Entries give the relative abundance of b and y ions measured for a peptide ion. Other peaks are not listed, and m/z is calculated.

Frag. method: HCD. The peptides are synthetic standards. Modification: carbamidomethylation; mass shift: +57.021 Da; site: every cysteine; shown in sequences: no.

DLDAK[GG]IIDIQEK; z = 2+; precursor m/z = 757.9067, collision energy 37
147.113 24 y1
229.118 72 b2
276.155 34 y2
344.145 79 b3
404.214 36 y3
415.182 19 b4
517.298 62 y4
550.819 8 y8^2+
632.325 77 y5
657.320 18 b5
745.409 100 y6
770.404 14 b6
858.493 95 y7
883.488 5 b7
998.515 6 b8
1100.631 20 y8
1171.668 10 y9
1286.695 9 y10

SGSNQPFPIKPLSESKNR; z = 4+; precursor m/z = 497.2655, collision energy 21
145.061 19 b2
232.093 9 b3
252.648 12 y4^2+
346.136 6 b4
423.582 12 y11^3+
465.754 6 y8^2+
472.605 3 y12^3+
474.194 16 b5
504.956 100 y13^3+
529.801 6 y9^2+
547.642 12 y14^3+
571.247 6 b6
585.656 22 y15^3+
614.667 56 y16^3+
633.674 22 y17^3+
634.870 72 y11^2+
756.930 25 y13^2+

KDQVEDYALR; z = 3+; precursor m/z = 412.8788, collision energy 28
175.119 36 y1
180.124 2 y3^2+
244.129 54 b2
261.655 8 y4^2+
288.203 53 y2
300.653 3 b5^2+
358.167 2 b6^2+
359.240 100 y3
372.188 29 b3
471.256 53 b4
600.299 9 b5
637.330 71 y5
715.326 42 b6
766.373 11 y6
878.389 5 b7

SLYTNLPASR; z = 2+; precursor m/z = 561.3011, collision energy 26
175.119 2 y1
201.123 35 b2
262.151 2 y2
329.188 2 y6^2+
333.188 3 y3
364.187 14 b3
379.711 2 y7^2+
430.241 100 y4
461.243 23 y8^2+
465.234 7 b4
543.325 24 y5
579.277 2 b5
657.368 55 y6
692.361 8 b6
758.416 84 y7
921.479 76 y8

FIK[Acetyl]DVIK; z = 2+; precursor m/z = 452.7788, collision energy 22
147.113 18 y1
260.197 5 y2
261.160 19 b2
359.265 8 y3
379.245 9 y6^2+
431.265 7 b3
474.292 8 y4
546.292 7 b4
644.398 100 y5
757.482 17 y6
758.445 10 b6

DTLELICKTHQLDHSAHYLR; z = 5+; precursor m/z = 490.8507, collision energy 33
175.119 38 y1
217.082 43 b2
288.203 21 y2
294.666 34 y4^2+
330.185 10 y5^2+
373.701 17 y6^2+
442.230 66 y7^2+
451.266 63 y3
459.209 8 b4
459.565 10 y11^3+
484.922 3 b12^3+
487.255 6 b8^2+
493.248 7 y12^3+
499.744 15 y8^2+
535.946 12 y13^3+
556.286 22 y9^2+
588.325 57 y4
589.290 100 y14^3+
620.315 20 y10^2+
621.640 11 b16^3+
626.985 52 y15^3+
659.362 53 y5
664.679 30 y16^3+
688.845 44 y11^2+
707.693 16 y17^3+
739.368 54 y12^2+
746.394 66 y6
803.416 41 y13^2+
883.431 94 y14^2+
939.973 14 y15^2+
998.480 21 y8
1111.564 12 y9
1239.623 10 y10
1376.682 2 y11